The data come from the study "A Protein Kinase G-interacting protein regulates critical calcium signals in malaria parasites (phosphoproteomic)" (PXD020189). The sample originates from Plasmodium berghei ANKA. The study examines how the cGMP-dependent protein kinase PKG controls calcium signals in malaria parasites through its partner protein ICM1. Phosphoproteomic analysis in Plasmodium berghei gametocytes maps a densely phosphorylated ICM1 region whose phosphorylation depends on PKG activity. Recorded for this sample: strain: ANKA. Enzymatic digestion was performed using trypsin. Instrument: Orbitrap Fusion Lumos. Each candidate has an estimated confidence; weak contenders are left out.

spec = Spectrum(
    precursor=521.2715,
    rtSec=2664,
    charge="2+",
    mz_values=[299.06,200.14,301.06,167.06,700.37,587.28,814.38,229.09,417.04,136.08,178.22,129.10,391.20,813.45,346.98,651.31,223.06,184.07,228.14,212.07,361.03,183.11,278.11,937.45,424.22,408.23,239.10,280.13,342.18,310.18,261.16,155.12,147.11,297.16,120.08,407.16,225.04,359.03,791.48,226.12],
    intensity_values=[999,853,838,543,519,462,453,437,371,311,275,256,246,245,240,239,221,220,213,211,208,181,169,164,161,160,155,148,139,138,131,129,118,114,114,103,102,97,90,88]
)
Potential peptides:
1. NNILYNYK - 99%
PTMs: none; Theoretical neutral mass: 1040.5291 Da; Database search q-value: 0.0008; Protein: WD repeat-containing protein, putative (PBANKA_1428300, A0A509B079); Position in protein: 717-724; Taxon: Plasmodium berghei; Order taken from the database: none
Peak annotations:
129.10 → y_1-H2O
136.08 → immonium Y
147.11 → y_1
212.07 → b_2-NH3
229.09 → b_2
310.18 → y_2
342.18 → b_3
391.20 → int LYN
424.22 → y_3
587.28 → y_4
700.37 → y_5
813.45 → y_6